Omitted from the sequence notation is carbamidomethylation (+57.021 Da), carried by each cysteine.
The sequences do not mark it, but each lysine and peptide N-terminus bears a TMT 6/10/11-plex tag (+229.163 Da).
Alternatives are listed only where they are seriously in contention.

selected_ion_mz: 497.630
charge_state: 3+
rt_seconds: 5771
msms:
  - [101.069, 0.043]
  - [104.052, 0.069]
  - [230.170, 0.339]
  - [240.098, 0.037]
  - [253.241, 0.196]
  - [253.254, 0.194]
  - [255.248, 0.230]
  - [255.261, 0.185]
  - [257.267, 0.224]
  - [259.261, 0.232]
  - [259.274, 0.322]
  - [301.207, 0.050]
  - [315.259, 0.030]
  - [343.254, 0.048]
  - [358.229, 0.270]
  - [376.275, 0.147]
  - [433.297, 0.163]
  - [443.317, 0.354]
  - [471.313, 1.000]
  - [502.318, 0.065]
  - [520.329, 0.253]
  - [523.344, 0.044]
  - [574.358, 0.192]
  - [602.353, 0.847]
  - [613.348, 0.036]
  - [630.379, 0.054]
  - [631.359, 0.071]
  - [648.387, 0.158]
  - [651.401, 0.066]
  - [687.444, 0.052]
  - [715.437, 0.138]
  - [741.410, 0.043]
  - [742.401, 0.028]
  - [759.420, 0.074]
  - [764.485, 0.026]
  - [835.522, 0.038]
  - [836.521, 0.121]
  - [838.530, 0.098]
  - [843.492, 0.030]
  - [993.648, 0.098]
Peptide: AGLMIQQSGK (confidence 0.99)
PTMs: only the fixed ones
Intensity explained: 65%
Cleavages seen: 9 of 9
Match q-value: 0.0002
From protein: Vitellinogen open beta-sheet domain-containing protein (MGAL_10B011716, A0A8B6HL13)
Species: Mytilus galloprovincialis
Neutral mass: 1489.868 Da
Labelled peaks:
M immonium: 104.052
cleaved tag: 230.170
b1: 301.207
b2: 358.229
y1: 376.275
y2: 433.297
a3: 443.317
b3: 471.313
y3-H2O: 502.318
y3: 520.329
a4: 574.358
b4: 602.353
y4-H2O: 630.379
y4-NH3: 631.359
y4: 648.387
a5: 687.444
b5: 715.437
y5-NH3: 759.420
b6: 843.492

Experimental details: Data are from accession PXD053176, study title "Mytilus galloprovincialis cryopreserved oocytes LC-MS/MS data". Source species: Mytilus galloprovincialis. Sample conditions: material: oocytes; multiplexed conditions: seawater control, DMSO 1.5 M, ethylene glycol 1.5 M, each cryoprotectant with flash freezing or monitored slow freezing; fraction: 7. The peptides come from proteins digested with trypsin. Instrument of acquisition: LTQ Orbitrap Elite.